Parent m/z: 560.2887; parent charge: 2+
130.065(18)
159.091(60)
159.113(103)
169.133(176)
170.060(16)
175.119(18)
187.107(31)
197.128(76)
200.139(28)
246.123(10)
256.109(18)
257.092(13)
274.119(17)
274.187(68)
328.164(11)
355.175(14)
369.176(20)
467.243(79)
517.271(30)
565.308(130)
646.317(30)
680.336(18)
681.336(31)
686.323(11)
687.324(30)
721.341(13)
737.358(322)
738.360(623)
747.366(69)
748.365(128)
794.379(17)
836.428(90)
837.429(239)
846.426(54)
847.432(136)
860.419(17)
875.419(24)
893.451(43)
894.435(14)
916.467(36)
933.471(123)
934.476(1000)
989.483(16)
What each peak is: a2 (159.113), y1 (175.119), b2 (187.107), int(PVGD) (369.176), y9^2+ (467.243), y5 (565.308), y6 (680.336), y7 (737.358), y8 (836.428), y9 (933.471)
Match: SVPVGDGYLGR, 90%
Elemental formula: C49H78N14O16
Precursor mass error: -8.2 ppm
Cleavages seen: 6 of 10
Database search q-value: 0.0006
Source protein: ATP synthase subunit alpha (atpA, A0A6N2T8H2)
Species: Schaalia odontolytica
Order taken from the database: S1-V2, G7-G10

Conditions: The sample was obtained from Schaalia odontolytica. Sample details: material: cell wall; medium: brain heart infusion (BHI) broth; time: 24 h growth; extract: mutanolysin-released cell wall proteins. Peptides were produced with trypsin as the protease. MS used: Orbitrap Fusion.